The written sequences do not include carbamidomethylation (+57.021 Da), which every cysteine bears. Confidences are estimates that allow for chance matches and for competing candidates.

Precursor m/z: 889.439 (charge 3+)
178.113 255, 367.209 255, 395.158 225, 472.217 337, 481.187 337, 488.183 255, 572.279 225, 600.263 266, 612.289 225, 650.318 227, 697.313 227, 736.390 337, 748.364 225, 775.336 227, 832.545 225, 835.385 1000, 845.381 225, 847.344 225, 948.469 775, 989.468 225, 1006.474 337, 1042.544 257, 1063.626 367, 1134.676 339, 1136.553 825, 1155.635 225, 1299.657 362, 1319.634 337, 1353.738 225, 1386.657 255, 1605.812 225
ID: GSHIPENTGIPLMEELISIYCHR (confidence 90%)
Formula: C116H184N32O36S2; Monoisotopic mass: 2665.2992 Da; Bonds covered: 5 of 22; From protein: Acyl-CoA dehydrogenase family member 11 (Acad11, Q80XL6); Protein's organism: Mus musculus
Ion assignments: y5 at 748.36, y6 at 835.39, y7 at 948.47, b10-NH3 at 989.47, y19 2+ at 1136.55, y10 at 1319.63

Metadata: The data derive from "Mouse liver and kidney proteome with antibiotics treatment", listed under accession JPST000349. The sample was prepared from Mus musculus. The peptides come from proteins digested with trypsin. The data come from TripleTOF 5600.